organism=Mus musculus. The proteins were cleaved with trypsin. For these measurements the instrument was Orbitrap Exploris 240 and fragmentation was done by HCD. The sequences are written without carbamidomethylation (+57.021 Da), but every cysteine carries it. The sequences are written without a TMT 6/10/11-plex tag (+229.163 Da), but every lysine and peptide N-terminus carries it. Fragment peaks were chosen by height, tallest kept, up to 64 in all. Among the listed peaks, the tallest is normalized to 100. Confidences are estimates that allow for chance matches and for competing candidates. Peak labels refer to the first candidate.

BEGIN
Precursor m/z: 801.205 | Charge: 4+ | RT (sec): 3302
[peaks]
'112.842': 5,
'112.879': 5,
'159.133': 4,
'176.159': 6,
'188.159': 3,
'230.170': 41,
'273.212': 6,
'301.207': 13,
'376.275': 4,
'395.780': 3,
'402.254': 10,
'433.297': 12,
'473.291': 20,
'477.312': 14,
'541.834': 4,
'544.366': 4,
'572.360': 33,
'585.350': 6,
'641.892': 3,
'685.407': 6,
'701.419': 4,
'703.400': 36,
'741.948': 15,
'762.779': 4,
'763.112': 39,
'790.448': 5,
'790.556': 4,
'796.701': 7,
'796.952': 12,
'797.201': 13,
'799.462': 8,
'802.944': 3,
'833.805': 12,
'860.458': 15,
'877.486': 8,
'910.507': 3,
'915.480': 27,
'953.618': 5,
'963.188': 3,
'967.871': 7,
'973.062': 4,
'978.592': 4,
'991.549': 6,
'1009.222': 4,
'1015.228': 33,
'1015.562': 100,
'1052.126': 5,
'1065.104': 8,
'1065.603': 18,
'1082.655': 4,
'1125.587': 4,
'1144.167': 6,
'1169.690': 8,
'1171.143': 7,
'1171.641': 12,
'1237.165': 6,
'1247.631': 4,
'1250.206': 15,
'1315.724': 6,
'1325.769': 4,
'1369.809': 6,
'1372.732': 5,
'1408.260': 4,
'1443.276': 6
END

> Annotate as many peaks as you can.
| m/z | ion |
|---|---|
| 376.275 | y(1) |
| 433.297 | y(2) |
| 790.556 | y(3) |
| 395.780 | y(3)^2 |
| 953.618 | y(4) |
| 477.312 | y(4)^2 |
| 1082.655 | y(5) |
| 541.834 | y(5)^2 |
| 1169.690 | y(6) |
| 585.350 | y(6)^2 |
| 641.892 | y(7)^2 |
| 1369.809 | y(8) |
| 685.407 | y(8)^2 |
| 741.948 | y(9)^2 |
| 799.462 | y(10)^2 |
| 701.419 | y(12)^3 |
| 1144.167 | y(14)^2 |
| 763.112 | y(14)^3 |
| 1250.206 | y(16)^2 |
| 833.805 | y(16)^3 |
| 1315.724 | y(17)^2 |
| 877.486 | y(17)^3 |
| 910.507 | y(18)^3 |
| 967.871 | y(20)^3 |
| 301.207 | b(1) |
| 402.254 | b(2) |
| 473.291 | b(3) |
| 572.360 | b(4) |
| 703.400 | b(5) |
| 915.480 | b(7) |
| 1247.631 | b(10) |
| 802.944 | b(11)^2 |
| 860.458 | b(12)^2 |
| 273.212 | a(1) |
| 544.366 | a(4) |
| 796.701 | precursor-H2O^4 |
| 796.952 | precursor-NH3^4 |
| 230.170 | intact tag |
| 797.201 | precursor-NH3^4+i |

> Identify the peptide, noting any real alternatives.
ATAVMPDGQFKDISLSEYKGK
Probability: 99%

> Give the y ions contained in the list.
y1, y2, y3, y4, y5, y6, y7, y8, y9, y10, y12, y14, y16, y17, y18 and y20.